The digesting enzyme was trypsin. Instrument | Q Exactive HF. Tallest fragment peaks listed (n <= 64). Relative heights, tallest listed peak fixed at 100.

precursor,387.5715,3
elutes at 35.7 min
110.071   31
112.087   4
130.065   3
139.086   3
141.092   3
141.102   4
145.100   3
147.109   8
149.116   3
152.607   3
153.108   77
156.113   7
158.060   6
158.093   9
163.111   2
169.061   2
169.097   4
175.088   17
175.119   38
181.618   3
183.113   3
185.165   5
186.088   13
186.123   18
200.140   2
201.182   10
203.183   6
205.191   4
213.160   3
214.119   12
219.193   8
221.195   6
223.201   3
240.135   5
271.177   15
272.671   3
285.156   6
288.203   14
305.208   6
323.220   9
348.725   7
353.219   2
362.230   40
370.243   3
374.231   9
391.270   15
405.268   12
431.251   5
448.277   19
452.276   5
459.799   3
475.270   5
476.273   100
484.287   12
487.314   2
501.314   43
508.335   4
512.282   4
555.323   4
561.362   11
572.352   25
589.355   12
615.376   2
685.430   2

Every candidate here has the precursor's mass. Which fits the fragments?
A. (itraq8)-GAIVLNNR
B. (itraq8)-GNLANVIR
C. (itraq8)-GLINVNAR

B
The counts of b and y ions that match are 2 for A, 8 for B and 2 for C.

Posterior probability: 0.99
Ions assigned: 476.273 [b2] | 501.314 [y4] | 362.230 [b1] | 175.119 [y1] | 572.352 [y5] | 448.277 [a2] | 186.123 [internal NV-CO] | 271.177 [y2-NH3] | 288.203 [y2] | 186.088 [internal AN] | 484.287 [y4-NH3] | 589.355 [b3] | 214.119 [internal NV] | 561.362 [a3] | 158.093 [y1-NH3] | 285.156 [internal ANV] | 305.208 [cleaved tag] | 185.165 [internal VI-CO] | 555.323 [y5-NH3] | 112.087 [imm(R-NH3)] | 370.243 [y3-NH3] | 213.160 [internal VI] | 685.430 [y6]